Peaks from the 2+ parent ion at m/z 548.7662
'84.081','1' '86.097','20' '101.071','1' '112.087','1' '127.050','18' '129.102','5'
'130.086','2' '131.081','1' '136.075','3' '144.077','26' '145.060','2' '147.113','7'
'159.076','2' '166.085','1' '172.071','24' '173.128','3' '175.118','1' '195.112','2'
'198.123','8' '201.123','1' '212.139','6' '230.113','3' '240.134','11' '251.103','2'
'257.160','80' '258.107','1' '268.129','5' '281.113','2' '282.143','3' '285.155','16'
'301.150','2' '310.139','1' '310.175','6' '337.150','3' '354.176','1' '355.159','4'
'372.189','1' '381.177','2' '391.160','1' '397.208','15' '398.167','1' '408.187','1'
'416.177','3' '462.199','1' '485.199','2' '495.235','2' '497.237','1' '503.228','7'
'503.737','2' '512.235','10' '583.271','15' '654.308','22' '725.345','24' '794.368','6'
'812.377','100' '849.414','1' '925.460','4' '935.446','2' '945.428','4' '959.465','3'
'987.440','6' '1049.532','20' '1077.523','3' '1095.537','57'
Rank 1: [+57.0215]-NLSAAADSYK (moderate, 75%)
Measured neutral mass: 1095.518 Da
Identified fragments: imm. K-NH3 = 84.081; imm. L/I = 86.097; y(1)-H2O = 129.102; y(1)-NH3 = 130.086; internal SA-CO = 131.081; imm. Y = 136.075; a(1) = 144.077; y(1) = 147.113; internal SA = 159.076; b(1) = 172.071; internal LS-CO = 173.128; internal LS = 201.123; internal SAA = 230.113; internal SY = 251.103; a(2) = 257.160; internal AAD = 258.107; b(2)-NH3 = 268.129; b(2) = 285.155; internal SAAA = 301.150; y(2) = 310.175; b(3)-H2O = 354.176; b(3)-NH3 = 355.159; b(3) = 372.189; y(3) = 397.208; b(5)-NH3 = 497.237; y(4) = 512.235; y(5) = 583.271; y(6) = 654.308; y(7) = 725.345; y(8)-H2O = 794.368; y(8) = 812.377; y(9) = 925.460

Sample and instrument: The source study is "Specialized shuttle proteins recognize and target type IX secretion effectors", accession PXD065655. The sample was prepared from Flavobacterium johnsoniae. The sample: strain: CJ1827 (streptomycin-resistant derivative of ATCC 17061); material: cell lysate; medium: Casitone Yeast Extract (CYE); extract: anti-GFP co-immunoprecipitation after DSSO cross-linking. Digest: trypsin. Note that the instrument was Q Exactive Plus. Fragment m/z values are singly charged equivalents where a charge could be assigned, and as recorded otherwise.